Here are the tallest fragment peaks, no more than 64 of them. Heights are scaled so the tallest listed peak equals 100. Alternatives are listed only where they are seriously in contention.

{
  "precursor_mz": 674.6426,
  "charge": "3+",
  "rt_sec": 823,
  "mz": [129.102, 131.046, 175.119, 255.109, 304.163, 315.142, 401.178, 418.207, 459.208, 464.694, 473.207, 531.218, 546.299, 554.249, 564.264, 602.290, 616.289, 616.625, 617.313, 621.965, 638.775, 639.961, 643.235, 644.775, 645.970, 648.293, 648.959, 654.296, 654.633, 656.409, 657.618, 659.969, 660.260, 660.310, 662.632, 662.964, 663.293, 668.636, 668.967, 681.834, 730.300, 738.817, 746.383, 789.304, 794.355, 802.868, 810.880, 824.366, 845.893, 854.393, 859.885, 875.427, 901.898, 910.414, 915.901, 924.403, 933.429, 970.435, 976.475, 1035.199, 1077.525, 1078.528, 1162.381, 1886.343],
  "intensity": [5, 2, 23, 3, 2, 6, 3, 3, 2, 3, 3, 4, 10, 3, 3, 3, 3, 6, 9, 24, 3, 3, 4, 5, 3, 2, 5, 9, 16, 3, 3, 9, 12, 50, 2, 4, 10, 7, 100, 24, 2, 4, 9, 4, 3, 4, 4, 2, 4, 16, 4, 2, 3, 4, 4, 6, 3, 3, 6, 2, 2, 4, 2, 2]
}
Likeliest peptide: [Carbamyl]-DRSEEERTTEAEKNER [99%]
Mods: carbamylation on the N-terminus
Calculated mass: 2020.9046 Da
Matched intensity: 64%
Bond coverage: 14 of 15
From protein: Moesin (MSN, P26038)
Neutral mass: 2020.906 Da
Residues whose order the peaks leave open: A11-E12
Interpreted peaks:
  668.967 precursor-NH3+++
  621.965 y15+++
  681.834 y11++
  175.119 y1
  854.393 y14++
  660.260 b5
  546.299 y4
  746.383 y6
  617.313 y10++
  668.636 precursor-H2O+++
  924.403 b15++
  315.142 b2
  976.475 y8
  810.880 y13++
  802.868 b13++
  789.304 b6
  915.901 b15-NH3++
  531.218 b4
  845.893 y14-NH3++
  738.817 b12++
  643.235 b5-NH3
  859.885 b14++
  418.207 y3
  794.355 b13-NH3++
  401.178 y3-NH3
  638.775 b10++
  473.207 b7++
  464.694 b7-NH3++
  131.046 a1
  1077.525 y9
  730.300 b12-NH3++
  875.427 y7
  304.163 y2

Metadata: Taxonomy: Homo sapiens. The sample: clinical group: histologically normal; time: fetal; material: ovary; extract: basic reversed-phase peptide fractionation; method: basic reversed-phase fractionation, LTQ Orbitrap Elite; fraction: 14. The protein sample was treated with trypsin for digestion. Fragmentation was done with HCD.